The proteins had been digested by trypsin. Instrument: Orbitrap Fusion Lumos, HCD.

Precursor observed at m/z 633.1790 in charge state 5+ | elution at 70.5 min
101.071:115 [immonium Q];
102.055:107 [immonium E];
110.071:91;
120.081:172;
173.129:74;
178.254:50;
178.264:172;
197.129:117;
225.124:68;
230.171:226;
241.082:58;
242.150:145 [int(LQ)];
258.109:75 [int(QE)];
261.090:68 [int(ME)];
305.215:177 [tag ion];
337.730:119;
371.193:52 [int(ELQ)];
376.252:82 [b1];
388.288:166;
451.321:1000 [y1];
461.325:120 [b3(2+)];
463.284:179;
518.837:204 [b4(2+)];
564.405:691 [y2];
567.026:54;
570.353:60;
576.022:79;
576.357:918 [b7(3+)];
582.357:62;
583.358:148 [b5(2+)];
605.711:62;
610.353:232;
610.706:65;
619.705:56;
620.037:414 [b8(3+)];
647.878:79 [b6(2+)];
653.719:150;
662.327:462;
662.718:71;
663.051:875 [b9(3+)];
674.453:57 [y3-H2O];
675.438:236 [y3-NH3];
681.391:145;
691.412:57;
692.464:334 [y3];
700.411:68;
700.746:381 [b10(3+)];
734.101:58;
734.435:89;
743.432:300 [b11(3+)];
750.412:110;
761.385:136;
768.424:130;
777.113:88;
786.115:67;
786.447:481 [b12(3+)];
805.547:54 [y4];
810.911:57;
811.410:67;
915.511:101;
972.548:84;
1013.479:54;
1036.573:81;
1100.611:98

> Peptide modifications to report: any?
Yes, it has a TMTpro tag on the N-terminus, a TMTpro tag on K3, a TMTpro tag on K7 and a TMTpro tag on K16.

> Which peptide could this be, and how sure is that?
[TMTpro]-ALK[TMTpro]DEEK[TMTpro]MELQEIQLK[TMTpro] [99%]

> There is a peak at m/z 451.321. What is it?
The ion y1 accounts for m/z 451.321: the last residue (K), charge 1+.

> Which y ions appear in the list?
y1, y2, y3 and y4.

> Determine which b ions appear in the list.
b1, b3, b4, b5, b6, b7, b8, b9, b10, b11 and b12.

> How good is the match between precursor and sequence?
A theoretical m/z of 633.1777 puts the error at +2.0 ppm.